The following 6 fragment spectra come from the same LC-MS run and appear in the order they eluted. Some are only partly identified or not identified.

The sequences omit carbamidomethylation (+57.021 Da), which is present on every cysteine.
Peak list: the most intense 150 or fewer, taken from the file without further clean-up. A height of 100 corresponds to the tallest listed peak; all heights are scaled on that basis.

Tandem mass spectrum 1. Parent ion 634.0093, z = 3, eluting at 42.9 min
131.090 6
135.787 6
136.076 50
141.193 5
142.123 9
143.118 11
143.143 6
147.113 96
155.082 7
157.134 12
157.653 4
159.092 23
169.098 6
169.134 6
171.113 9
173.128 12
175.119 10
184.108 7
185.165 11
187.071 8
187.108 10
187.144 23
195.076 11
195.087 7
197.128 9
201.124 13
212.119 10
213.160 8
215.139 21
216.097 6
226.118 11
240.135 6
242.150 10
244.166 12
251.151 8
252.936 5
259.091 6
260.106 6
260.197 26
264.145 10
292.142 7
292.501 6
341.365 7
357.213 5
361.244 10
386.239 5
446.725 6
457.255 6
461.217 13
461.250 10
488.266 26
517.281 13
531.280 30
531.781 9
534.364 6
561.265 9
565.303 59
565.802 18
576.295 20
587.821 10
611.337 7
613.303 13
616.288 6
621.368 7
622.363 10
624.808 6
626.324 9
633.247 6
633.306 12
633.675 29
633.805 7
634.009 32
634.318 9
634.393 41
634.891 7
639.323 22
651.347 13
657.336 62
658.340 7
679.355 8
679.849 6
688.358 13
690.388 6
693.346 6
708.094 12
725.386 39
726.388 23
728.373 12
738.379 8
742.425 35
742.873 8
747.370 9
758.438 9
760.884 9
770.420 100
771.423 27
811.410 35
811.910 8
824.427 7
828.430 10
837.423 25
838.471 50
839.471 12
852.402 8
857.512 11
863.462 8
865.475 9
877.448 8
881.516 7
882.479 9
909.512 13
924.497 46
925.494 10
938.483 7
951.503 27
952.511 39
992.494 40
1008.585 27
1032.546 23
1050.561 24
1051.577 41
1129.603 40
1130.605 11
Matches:
* (ac)-WKEATIPGHLNSYTIK (prob. 90%)
Monoisotopic mass: 1898.9890 Da; Observed mass: 1899.006 Da
Ions assigned: 147.113 -> y1+, 260.197 -> y2+, 361.244 -> y3+, 611.337 -> y5+, 725.386 -> y6+, 838.471 -> y7+, 488.266 -> y8++, 1032.546 -> y9+, 1129.603 -> y10+, 565.303 -> y10++, 877.448 -> b15++, 292.142 -> PGH internal, 136.076 -> imm Y, 159.092 -> imm W, 565.802 -> y10++ M+1, 726.388 -> y6+ M+1, 839.471 -> y7+ M+1, 1130.605 -> y10+ M+1

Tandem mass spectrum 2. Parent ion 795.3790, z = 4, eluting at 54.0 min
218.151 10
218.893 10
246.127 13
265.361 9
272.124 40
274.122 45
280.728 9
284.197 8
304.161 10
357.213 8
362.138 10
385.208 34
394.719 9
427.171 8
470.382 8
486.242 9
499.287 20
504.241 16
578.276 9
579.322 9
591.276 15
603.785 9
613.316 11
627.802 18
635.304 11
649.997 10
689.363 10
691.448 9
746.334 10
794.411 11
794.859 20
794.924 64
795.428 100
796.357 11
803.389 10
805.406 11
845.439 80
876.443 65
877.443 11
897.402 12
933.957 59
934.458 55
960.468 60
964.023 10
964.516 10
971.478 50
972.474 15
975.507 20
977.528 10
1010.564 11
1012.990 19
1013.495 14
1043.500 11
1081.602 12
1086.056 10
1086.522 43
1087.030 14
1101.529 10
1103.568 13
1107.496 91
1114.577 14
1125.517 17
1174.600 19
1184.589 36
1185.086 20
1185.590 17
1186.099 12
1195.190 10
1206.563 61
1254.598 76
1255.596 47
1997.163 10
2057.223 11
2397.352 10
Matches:
* LCSQYGTPVFSAPGHALHPGEPALGEAEER via the M+1 peak (prob. 55%)
* LCSQ(deam)YGTPVFSAPGHALHPGEPALGEAEER (prob. 35%)
Observed mass: 3177.487 Da (M+1 peak)
Ions assigned for the leading candidate: 304.161 -> y2+, 504.241 -> y4+, 803.389 -> y7+, 971.478 -> y9+, 486.242 -> y9++, 1254.598 -> y12+, 627.802 -> y12++, 933.957 -> y18++, 1012.990 -> y20++, 1086.522 -> y21++, 1184.589 -> y23++, 274.122 -> b2+, 960.468 -> y19-H2O++, 246.127 -> a2+, 613.316 -> PGHALH internal, 934.458 -> y18++ M+1, 972.474 -> y9+ M+1, 1013.495 -> y20++ M+1, 1087.030 -> y21++ M+1, 1185.086 -> y23++ M+1, 1185.590 -> y23++ M+2, 1186.099 -> y23++ M+3, 1255.596 -> y12+ M+1

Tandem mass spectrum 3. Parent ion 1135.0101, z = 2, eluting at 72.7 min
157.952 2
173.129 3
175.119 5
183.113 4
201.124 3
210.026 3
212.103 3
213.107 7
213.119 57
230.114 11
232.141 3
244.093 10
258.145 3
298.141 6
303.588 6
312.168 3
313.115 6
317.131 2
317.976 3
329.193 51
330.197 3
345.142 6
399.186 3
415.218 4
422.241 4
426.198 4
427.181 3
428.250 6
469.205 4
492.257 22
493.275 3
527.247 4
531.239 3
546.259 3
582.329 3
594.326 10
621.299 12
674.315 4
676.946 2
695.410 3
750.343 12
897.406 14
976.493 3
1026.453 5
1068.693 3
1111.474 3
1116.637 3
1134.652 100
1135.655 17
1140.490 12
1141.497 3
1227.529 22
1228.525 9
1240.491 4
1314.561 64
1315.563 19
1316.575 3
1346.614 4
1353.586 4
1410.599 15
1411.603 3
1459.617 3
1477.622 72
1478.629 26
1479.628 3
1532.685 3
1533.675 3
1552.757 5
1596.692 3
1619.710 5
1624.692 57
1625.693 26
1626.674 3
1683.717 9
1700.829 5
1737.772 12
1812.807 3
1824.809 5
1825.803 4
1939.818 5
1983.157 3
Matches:
* VTQDSLFYSSNEFEEYPGR via the M+1 peak (prob. 90%)
Monoisotopic mass: 2267.0019 Da; Observed mass: 2268.006 Da (M+1 peak)
Ions assigned: 175.119 -> y1+, 232.141 -> y2+, 329.193 -> y3+, 492.257 -> y4+, 621.299 -> y5+, 750.343 -> y6+, 897.406 -> y7+, 1026.453 -> y8+, 1140.490 -> y9+, 1227.529 -> y10+, 1314.561 -> y11+, 1477.622 -> y12+, 1624.692 -> y13+, 1737.772 -> y14+, 1824.809 -> y15+, 201.124 -> b2+, 531.239 -> b5+, 1939.818 -> b16+, 312.168 -> y3-NH3+, 1459.617 -> y12-H2O+, 183.113 -> b2-H2O+, 426.198 -> b4-H2O+, 427.181 -> b4-NH3+, 1353.586 -> b12-H2O+, 173.129 -> a2+, 212.103 -> TQ-H2O internal, 230.114 -> TQ internal, 244.093 -> QD internal, 345.142 -> TQD internal, 330.197 -> y3+ M+1, 1141.497 -> y9+ M+1, 1228.525 -> y10+ M+1, 1315.563 -> y11+ M+1, 1316.575 -> y11+ M+2, 1478.629 -> y12+ M+1, 1479.628 -> y12+ M+2, 1625.693 -> y13+ M+1, 1825.803 -> y15+ M+1

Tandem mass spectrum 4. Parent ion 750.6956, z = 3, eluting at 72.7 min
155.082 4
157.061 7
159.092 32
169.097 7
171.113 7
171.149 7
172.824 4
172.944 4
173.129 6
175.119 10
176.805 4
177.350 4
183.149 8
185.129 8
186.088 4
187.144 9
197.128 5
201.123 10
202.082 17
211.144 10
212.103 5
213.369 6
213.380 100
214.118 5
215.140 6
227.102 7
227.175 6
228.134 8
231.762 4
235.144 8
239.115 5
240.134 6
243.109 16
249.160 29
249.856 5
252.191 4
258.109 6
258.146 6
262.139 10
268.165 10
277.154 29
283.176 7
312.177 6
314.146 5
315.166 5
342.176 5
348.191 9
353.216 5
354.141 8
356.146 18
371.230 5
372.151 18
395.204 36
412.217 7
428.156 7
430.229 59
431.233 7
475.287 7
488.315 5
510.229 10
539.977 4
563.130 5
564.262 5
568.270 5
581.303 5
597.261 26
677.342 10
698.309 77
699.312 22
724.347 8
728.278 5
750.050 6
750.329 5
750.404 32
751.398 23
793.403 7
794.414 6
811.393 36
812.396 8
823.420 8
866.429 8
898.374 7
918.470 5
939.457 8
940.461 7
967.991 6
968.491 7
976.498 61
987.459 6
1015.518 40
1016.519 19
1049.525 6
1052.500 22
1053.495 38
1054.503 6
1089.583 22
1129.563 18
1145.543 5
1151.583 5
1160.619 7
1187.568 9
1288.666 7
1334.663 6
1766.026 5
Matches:
* SNTSPEELGPLANQLTSDYGR via the M+1 peak (prob. 90%)
Monoisotopic mass: 2248.0608 Da; Observed mass: 2249.065 Da (M+1 peak)
Ions assigned: 175.119 -> y1+, 395.204 -> y3+, 510.229 -> y4+, 597.261 -> y5+, 698.309 -> y6+, 811.393 -> y7+, 939.457 -> y8+, 1053.495 -> y9+, 1334.663 -> y12+, 202.082 -> b2+, 372.151 -> b4-H2O+, 728.278 -> b7-NH3+, 898.374 -> b9-NH3+, 268.165 -> LGP internal, 314.146 -> ANQ internal, 356.146 -> PEE internal, 430.229 -> QLTS internal, 431.233 -> QLTS internal M+1, 699.312 -> y6+ M+1, 812.396 -> y7+ M+1, 940.461 -> y8+ M+1, 1054.503 -> y9+ M+1

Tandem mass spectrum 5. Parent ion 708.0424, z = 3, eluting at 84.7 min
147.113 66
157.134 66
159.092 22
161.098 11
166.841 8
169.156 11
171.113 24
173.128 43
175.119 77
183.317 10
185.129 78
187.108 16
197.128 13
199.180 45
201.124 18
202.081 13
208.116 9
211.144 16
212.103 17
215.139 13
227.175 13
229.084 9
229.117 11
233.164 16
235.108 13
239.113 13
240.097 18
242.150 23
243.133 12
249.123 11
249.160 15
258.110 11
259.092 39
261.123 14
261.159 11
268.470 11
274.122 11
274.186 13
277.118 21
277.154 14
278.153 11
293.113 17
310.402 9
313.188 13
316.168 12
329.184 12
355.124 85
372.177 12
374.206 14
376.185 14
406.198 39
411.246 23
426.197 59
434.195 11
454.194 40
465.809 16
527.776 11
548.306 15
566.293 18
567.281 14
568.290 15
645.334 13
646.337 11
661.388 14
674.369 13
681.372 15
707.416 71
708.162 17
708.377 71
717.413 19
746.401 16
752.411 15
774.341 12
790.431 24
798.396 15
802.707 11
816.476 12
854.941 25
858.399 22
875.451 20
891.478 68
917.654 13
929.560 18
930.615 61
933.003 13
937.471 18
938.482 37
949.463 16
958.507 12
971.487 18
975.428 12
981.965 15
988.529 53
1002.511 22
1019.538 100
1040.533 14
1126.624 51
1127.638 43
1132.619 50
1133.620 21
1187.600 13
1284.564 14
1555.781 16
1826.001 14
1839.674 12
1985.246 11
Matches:
* QQDVIYELIQTELHHVR via the M+1 peak (prob. 90%)
Monoisotopic mass: 2120.1015 Da; Observed mass: 2121.105 Da (M+1 peak)
Ions assigned: 175.119 -> y1+, 274.186 -> y2+, 411.246 -> y3+, 548.306 -> y4+, 661.388 -> y5+, 790.431 -> y6+, 891.478 -> y7+, 1019.538 -> y8+, 1132.619 -> y9+, 933.003 -> y15++, 1002.511 -> y8-NH3+, 239.113 -> b2-H2O+, 240.097 -> b2-NH3+, 355.124 -> b3-NH3+, 454.194 -> b4-NH3+, 566.293 -> b5-H2O+, 567.281 -> b5-NH3+, 858.399 -> b7-H2O+, 971.487 -> b8-H2O+, 406.198 -> IYE internal, 568.290 -> b5-NH3+ M+1, 1133.620 -> y9+ M+1

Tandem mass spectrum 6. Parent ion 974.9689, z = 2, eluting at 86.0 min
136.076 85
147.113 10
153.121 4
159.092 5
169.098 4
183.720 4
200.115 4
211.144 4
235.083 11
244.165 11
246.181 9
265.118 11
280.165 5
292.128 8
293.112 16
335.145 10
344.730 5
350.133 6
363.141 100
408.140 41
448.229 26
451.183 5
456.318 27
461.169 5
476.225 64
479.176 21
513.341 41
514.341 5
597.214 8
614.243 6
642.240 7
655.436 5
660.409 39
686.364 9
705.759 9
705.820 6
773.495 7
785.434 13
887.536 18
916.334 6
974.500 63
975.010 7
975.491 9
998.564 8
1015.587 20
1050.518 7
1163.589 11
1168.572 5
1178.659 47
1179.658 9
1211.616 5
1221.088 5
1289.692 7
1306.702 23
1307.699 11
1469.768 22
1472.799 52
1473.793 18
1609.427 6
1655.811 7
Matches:
* YEDAYQYQNIFGPLVK via the M+1 peak (prob. 85%)
Monoisotopic mass: 1946.9414 Da; Observed mass: 1947.923 Da (M+1 peak)
Ions assigned: 147.113 -> y1+, 246.181 -> y2+, 456.318 -> y4+, 513.341 -> y5+, 660.409 -> y6+, 773.495 -> y7+, 887.536 -> y8+, 1015.587 -> y9+, 1178.659 -> y10+, 1306.702 -> y11+, 1469.768 -> y12+, 293.112 -> b2+, 408.140 -> b3+, 479.176 -> b4+, 642.240 -> b5+, 998.564 -> y9-NH3+, 1289.692 -> y11-NH3+, 461.169 -> b4-H2O+, 916.334 -> b7-NH3+, 265.118 -> a2+, 451.183 -> a4+, 614.243 -> a5+, 211.144 -> PL internal, 292.128 -> YQ internal, 350.133 -> DAY internal, 136.076 -> imm Y, 514.341 -> y5+ M+1, 1179.658 -> y10+ M+1, 1307.699 -> y11+ M+1

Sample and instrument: The sample was obtained from Homo sapiens. Conditioned medium fractionated with 30 kDa and 3 kDa spin filters; cell lysate short SDS-PAGE and in-gel digestion; nanoUPLC C18 reversed phase coupled to a Q Exactive Plus, positive mode, top-12 HCD, label-free. Experimental condition: strain: primary adipose-derived stem cells; medium: StemPro E8 serum- and albumin-free medium; time: 24 h preconditioning; method: nanoUPLC C18 reversed phase, Q Exactive Plus, positive mode, label-free. Digest: trypsin. For these spectra the fragmentation method was HCD.